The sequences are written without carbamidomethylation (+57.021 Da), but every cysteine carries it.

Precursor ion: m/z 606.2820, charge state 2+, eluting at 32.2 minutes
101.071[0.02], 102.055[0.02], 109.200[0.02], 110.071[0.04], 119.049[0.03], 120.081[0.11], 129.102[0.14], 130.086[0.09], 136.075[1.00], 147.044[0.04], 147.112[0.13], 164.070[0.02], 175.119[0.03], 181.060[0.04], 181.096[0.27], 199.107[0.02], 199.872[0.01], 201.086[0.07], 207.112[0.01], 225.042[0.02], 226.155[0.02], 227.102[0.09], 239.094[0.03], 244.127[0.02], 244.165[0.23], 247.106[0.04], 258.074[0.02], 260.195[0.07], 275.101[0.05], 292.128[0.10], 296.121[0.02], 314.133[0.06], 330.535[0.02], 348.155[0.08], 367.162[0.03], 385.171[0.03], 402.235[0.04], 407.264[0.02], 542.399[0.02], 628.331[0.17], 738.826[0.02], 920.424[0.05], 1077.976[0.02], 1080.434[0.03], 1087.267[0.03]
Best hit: YQYEPESAPK 99%
Modifications: none
Chemical formula: C55H78N12O19
Calculated monoisotopic mass: 1210.5506 Da
Error: -1.0 ppm
Bond coverage: 5 of 9
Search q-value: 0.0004
Protein: HDOD domain-containing protein (HMPREF9195_00909, A0AA87TF59)
Location: 427-436
Neutral mass: 1210.549 Da
Identified fragments: Imm-Y = 136.075, y2 = 244.165, y6 = 628.331, y1-H2O = 129.102, y1 = 147.112, b2 = 292.128, y1-NH3 = 130.086, EP internal = 227.102, PES internal = 314.133, b2-NH3 = 275.101, y8 = 920.424, y4 = 402.235, PESA internal = 385.171, Imm-E = 102.055, PES-H2O internal = 296.121, y2-H2O = 226.155, EP-CO internal = 199.107, Imm-Q = 101.071

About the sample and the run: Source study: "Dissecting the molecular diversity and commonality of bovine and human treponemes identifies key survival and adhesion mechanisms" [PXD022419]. Sample details: material: cell pellet. Peptides were produced with trypsin as the protease. These spectra were measured on Q Exactive.